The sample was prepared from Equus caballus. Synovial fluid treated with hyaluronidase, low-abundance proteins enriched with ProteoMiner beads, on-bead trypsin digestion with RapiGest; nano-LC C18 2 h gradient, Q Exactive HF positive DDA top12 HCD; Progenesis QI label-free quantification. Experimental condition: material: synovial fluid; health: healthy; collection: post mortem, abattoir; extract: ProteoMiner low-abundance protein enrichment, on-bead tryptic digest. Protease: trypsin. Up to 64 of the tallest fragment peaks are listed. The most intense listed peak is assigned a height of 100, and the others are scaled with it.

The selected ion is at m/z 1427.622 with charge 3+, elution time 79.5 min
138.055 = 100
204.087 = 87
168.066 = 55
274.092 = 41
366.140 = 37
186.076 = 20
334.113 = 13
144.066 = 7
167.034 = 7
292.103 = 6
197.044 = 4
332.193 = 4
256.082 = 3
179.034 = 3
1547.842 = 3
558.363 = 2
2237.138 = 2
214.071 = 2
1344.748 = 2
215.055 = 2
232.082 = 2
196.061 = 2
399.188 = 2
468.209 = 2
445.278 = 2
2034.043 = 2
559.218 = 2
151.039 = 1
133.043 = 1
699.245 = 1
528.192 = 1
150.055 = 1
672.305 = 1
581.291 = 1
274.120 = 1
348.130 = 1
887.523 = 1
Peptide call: TDC(cam)LSLPVFN(HexNAc5Hex4NeuAc2)DTILIGQK isolated at M+1
Probability: 0.90
Calculated mass: 4278.8493 Da
Share of listed intensity explained: 88%
Neutral mass: 4279.844 Da (M+1 peak)
Interpreted peaks:
138.06: HexNAc fragment
204.09: HexNAc
168.07: HexNAc-2H2O
274.09: NeuAc-H2O
366.14: HexHexNAc
186.08: HexNAc-H2O
144.07: HexNAc fragment
292.10: NeuAc
332.19: y(3)
558.36: y(5)
2237.14: Y1
1344.75: y(12)
445.28: y(4)
2034.04: Y0
559.22: b(5)-H2O
133.04: immonium C(cam)
528.19: Hex2HexNAc
672.31: b(6)-H2O
274.12: int. C(cam)L
887.52: y(8)